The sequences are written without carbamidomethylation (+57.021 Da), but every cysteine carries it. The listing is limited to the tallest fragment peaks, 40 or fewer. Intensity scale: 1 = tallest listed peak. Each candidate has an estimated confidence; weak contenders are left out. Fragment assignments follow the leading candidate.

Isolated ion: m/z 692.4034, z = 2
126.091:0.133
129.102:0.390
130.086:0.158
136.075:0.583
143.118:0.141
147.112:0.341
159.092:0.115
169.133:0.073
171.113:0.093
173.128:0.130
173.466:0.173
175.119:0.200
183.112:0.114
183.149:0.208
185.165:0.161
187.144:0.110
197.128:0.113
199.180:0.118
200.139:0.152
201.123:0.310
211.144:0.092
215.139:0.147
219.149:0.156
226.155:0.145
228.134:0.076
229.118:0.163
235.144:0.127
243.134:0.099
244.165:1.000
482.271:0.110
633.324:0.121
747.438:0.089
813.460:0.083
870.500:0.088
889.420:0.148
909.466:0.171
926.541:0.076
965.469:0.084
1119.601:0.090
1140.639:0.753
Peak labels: 147.11 [y1]; 244.17 [y2]; 482.27 [b4]; 813.46 [b7]; 926.54 [b8]; 1140.64 [b10]; 129.10 [y1-H2O]; 130.09 [y1-NH3]; 226.16 [y2-H2O]
Rank 1: RIPDAIFIVDPK - fairly confident
Modifications: none; Formula: C65H106N16O17; Calculated mass: 1382.7922 Da; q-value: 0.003; Measured neutral mass: 1382.792 Da; Order not fixed by the main ion series: R1-D4, A5-F7, V9-D10

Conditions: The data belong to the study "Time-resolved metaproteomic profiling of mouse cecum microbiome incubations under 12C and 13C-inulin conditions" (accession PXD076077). Proteins were digested with trypsin. How were the spectra acquired? On Orbitrap Fusion, using HCD.